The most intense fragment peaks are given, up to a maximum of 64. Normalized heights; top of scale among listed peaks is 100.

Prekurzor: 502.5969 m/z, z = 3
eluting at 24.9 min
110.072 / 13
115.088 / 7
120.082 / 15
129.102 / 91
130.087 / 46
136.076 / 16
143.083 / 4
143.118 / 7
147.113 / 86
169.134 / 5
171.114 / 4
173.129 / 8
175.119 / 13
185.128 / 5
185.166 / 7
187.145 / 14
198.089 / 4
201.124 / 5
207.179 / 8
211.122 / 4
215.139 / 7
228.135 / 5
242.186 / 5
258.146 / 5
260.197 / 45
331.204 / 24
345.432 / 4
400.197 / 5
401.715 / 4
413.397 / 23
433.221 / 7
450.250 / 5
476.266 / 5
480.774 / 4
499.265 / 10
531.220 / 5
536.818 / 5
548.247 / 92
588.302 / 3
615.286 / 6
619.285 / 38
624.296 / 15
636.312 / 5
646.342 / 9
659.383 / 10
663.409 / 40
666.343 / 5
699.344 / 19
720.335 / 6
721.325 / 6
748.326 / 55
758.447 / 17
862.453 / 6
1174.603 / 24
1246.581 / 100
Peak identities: 147.113: y1 +K | 260.197: y2 +I | 659.383: y5 +QRD | 758.447: y6 +V | 433.221: b3 +RFE | 548.247: b4 +D | 619.285: b5 +A | 748.326: b6 +E | 1246.581: b10 | 129.102: y1-H2O | 130.087: y1-NH3 | 242.186: y2-H2O | 531.220: b4-NH3 | 615.286: b10-NH3++ | 720.335: a6 | 228.135: int(VQ) | 499.265: int(VQRD) | 120.082: immonium F
Best match: RFEDAEVQRDIK
Confidence: confident, 99%
Modified residues: none | Chemical formula: C64H104N20O22 | Precursor error: +3.6 ppm | Matched intensity: 65% | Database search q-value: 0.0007 | Measured neutral mass: 1504.769 Da | Order taken from the database: R1-E3, Q8-D10

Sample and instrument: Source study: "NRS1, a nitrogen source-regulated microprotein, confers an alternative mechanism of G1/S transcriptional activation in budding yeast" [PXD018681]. The sample is from Saccharomyces cerevisiae. Freezer-mill lysis, anti-MYC immunoprecipitation on protein G Sepharose, SDS-PAGE whole-lane excision, in-gel trypsin digestion; C18 nanoLC (56-min gradient) on Q Exactive HF, top-15 data-dependent HCD. Sample conditions: strain: S288C (BY4741); material: cells; extract: anti-MYC immunoprecipitate. Digestion protease: trypsin. MS/MS acquired on Q Exactive HF.